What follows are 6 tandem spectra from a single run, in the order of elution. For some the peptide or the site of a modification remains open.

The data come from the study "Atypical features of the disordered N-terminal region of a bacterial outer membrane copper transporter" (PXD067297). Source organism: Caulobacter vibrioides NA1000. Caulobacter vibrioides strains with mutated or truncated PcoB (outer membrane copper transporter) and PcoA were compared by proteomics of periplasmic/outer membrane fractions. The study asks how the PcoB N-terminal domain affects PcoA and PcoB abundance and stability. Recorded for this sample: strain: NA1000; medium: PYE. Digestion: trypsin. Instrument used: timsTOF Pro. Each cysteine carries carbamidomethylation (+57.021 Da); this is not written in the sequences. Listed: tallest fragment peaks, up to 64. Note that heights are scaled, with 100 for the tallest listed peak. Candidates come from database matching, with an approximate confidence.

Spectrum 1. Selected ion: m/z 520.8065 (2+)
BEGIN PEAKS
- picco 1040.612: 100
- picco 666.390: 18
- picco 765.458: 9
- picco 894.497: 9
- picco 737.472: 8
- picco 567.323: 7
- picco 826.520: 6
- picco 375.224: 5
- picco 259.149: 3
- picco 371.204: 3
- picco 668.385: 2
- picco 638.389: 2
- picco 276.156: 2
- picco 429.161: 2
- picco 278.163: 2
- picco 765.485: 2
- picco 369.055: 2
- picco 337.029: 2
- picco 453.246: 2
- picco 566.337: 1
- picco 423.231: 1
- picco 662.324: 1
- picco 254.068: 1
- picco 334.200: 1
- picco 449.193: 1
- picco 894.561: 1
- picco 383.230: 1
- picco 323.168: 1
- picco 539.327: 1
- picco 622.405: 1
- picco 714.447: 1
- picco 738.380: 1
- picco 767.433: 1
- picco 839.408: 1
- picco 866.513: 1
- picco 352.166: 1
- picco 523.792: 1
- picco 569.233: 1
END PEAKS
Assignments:
276.156  y2
371.204  b3
375.224  y3
383.230  b7^2+
539.327  a5
567.323  b5
666.390  b6
765.458  b7
826.520  y7
866.513  a8
894.497  b8
1040.612  p
Sequences that fit: {"VDRPVVVEK": 0.99}
Calculated monoisotopic mass: 1039.6026 Da | Bonds covered: 6 of 8 | From protein: Articulin (CCNA_00711, A0A0H3C5D9) | Position in protein: 54-62 | Specificity: one end was not made by the enzyme

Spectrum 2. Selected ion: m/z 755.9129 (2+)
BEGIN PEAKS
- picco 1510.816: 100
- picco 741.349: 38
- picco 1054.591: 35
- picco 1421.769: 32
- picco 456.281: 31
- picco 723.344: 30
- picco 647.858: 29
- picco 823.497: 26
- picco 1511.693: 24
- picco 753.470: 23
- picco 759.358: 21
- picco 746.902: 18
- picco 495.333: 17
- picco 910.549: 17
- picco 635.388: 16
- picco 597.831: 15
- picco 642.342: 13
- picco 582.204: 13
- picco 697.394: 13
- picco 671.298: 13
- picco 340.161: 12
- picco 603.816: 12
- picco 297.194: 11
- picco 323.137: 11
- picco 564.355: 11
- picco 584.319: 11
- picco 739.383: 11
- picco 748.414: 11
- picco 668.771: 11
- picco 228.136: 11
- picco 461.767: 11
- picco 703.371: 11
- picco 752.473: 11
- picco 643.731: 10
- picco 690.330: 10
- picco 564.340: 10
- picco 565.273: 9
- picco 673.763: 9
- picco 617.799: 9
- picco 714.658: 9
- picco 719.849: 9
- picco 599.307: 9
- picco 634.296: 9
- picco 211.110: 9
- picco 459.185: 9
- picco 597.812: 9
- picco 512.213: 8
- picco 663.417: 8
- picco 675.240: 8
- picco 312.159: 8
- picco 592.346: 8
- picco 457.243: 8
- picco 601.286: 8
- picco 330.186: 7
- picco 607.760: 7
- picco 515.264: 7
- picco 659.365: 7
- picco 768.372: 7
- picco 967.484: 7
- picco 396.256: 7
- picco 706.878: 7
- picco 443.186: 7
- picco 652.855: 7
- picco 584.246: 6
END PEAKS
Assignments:
211.110  b2-NH3
228.136  b2
297.194  int. PAK
312.159  b3-NH3
456.281  y5
457.243  b4
601.286  b6
603.816  b13-NH3^2+
642.342  y14^2+
652.855  b14-H2O^2+
671.298  b7-NH3
741.349  b8-H2O
746.902  p-H2O^2+
752.473  y8
759.358  b8
823.497  y9
910.549  y10
1054.591  y12
1421.769  b15
1510.816  p
Sequences that fit: {"VQTQGSSAPAKPAVVA": 0.85}
Calculated monoisotopic mass: 1509.8151 Da | Bonds covered: 7 of 15 | From protein: Stalk-specific protein X (stpX, A0A0H3C927) | Position in protein: 133-148 | Specificity: one end was not made by the enzyme

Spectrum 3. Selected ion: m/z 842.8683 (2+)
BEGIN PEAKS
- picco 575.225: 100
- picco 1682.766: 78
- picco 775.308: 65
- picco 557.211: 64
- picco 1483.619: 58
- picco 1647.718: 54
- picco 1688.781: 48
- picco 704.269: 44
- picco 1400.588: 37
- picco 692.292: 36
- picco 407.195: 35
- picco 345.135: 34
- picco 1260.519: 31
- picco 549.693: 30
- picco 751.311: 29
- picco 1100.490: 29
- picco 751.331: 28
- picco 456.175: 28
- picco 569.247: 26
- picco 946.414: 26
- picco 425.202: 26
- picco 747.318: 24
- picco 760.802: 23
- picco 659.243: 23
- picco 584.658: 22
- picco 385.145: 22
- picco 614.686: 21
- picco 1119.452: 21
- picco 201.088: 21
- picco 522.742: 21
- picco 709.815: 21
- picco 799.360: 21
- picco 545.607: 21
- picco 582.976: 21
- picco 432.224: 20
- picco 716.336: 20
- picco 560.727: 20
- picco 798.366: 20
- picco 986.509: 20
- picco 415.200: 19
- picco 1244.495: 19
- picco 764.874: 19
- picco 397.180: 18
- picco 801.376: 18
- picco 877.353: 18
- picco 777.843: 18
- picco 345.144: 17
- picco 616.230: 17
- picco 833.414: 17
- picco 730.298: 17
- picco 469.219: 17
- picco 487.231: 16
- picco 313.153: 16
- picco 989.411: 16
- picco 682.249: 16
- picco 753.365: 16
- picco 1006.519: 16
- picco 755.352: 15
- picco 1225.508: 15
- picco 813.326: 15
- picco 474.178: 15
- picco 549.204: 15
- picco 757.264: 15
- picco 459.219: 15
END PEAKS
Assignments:
345.144  b4
407.195  y4-H2O
425.202  y4
456.175  b5-H2O
474.178  b5
557.211  b6-H2O
575.225  b6
704.269  b7
775.308  b8
1260.519  b13
1400.588  b15-H2O
Sequences that fit: {"ASDAETEATQNAAGTTF": 0.85}
Calculated monoisotopic mass: 1683.7224 Da | Bonds covered: 6 of 16 | From protein: TonB-dependent outer membrane receptor (CCNA_01155, A0A0H3C8S1) | Position in protein: 888-904 | Specificity: one end was not made by the enzyme

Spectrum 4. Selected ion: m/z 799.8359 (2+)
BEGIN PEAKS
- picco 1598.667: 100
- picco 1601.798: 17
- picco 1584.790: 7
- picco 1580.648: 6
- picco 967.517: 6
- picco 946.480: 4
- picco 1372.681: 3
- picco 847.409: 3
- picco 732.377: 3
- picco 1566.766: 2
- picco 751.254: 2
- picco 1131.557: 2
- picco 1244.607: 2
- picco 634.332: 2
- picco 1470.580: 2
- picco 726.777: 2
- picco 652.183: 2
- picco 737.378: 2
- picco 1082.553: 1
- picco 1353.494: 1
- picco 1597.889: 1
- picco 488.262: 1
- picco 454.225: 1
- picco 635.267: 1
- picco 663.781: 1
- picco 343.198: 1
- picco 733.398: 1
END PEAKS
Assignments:
634.332  y6
652.183  b6
663.781  y12^2+
733.398  y7
751.254  b7
1353.494  b13
1598.667  p
Sequences that fit: {"SANPEDVDVMEAGVK and a calcium ion in place of two protons (+37.947 Da), position not fixed by the fragments": 0.40}

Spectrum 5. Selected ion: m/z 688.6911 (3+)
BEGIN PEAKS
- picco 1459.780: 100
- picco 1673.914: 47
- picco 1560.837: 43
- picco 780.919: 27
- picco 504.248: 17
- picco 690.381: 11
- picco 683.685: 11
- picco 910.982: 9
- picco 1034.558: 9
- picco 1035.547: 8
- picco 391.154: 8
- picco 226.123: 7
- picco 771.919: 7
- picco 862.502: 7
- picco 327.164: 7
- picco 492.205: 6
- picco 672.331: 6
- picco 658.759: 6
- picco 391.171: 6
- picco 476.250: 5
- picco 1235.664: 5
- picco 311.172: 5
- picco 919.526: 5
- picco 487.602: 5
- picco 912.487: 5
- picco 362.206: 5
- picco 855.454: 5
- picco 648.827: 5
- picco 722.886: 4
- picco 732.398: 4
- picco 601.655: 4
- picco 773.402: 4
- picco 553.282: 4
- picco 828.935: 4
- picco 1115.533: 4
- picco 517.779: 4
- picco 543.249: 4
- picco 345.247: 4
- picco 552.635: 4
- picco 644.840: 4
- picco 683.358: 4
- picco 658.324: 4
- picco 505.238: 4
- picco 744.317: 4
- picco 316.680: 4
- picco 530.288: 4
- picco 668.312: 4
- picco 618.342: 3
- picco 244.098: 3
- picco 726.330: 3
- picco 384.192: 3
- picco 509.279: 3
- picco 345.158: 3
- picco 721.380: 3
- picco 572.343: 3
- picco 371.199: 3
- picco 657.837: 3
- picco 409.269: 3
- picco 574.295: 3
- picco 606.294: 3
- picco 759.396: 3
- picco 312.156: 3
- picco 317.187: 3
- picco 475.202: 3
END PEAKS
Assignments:
244.098  b3
327.164  int. TPQ
345.247  y3
362.206  int. FIT
391.154  b4
476.250  a5
504.248  b5
517.779  y9^2+
721.380  y13-H2O^2+
771.919  y14-H2O^2+
780.919  y14^2+
828.935  y15-NH3^2+
862.502  y7
910.982  y16^2+
919.526  y8
1034.558  y9
1459.780  y13
1560.837  y14
1673.914  y15
Sequences that fit: {"GDAFITPQTVN(deam)GYKPEVVK": 0.90}
Calculated monoisotopic mass: 2063.0575 Da | Bonds covered: 8 of 18 | From protein: TonB-dependent receptor (CCNA_00338, A0A0H3C5N1) | Position in protein: 498-516

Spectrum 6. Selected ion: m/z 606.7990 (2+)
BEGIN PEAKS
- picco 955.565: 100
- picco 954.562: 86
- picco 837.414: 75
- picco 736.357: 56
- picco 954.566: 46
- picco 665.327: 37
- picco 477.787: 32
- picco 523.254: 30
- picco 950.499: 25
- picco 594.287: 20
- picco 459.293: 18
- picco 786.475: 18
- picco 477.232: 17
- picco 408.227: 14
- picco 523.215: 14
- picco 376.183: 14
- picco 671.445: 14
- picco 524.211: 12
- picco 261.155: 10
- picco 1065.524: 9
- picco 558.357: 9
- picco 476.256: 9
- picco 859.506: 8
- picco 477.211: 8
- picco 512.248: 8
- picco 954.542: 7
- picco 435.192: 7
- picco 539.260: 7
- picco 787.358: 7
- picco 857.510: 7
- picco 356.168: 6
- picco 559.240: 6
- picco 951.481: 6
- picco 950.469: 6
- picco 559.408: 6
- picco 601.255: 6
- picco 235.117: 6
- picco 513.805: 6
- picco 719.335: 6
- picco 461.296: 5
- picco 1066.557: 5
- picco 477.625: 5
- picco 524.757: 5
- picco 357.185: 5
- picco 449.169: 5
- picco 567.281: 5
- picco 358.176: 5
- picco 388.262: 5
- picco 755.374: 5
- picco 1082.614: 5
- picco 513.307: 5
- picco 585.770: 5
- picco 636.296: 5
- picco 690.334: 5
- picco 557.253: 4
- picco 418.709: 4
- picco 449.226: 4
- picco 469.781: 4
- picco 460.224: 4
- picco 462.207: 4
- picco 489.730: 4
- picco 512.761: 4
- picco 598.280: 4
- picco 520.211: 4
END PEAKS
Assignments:
261.155  y2
358.176  b3-H2O
376.183  b3
408.227  y3
477.232  b4
523.254  y4
524.757  y10-NH3^2+
594.287  y5
598.280  p-NH3^2+
665.327  y6
690.334  b7
719.335  y7-NH3
736.357  y7
787.358  b8-H2O
837.414  y8
950.499  y9
1065.524  y10
Sequences that fit: {"FDLTAAAN(deam)FNK": 0.98}
Calculated monoisotopic mass: 1211.5823 Da | Bonds covered: 9 of 10 | From protein: TonB-dependent outer membrane receptor (CCNA_01738, A0A0H3C848) | Position in protein: 654-664